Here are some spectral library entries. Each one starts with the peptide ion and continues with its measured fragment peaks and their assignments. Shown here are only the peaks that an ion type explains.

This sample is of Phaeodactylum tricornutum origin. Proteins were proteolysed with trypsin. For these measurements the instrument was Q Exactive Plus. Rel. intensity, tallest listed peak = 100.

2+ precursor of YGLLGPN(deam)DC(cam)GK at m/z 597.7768
84.081 21 imm K-NH3
86.097 100 imm L/I
127.086 10 internal GP-CO
129.102 35 y1-H2O
130.086 11 y1-NH3
133.043 10 imm C(cam)
136.075 47 imm Y
143.118 11 internal GL-CO
147.112 17 y1
155.080 4 internal GP
171.112 4 internal GL
185.092 2 internal PN(deam)-CO
186.123 2 y2-H2O
187.107 3 y2-NH3
193.097 3 a2
204.133 3 y2
213.086 3 internal PN(deam)
221.092 22 b2
328.114 2 internal PN(deam)D
334.175 16 b3
346.138 4 y6(2+)
364.164 13 y3
479.190 10 y4
594.216 10 y5
673.258 3 y6-H2O
691.269 16 y6
730.276 3 y7-H2O
748.291 23 y7
861.368 8 y8
Est. probability: 99%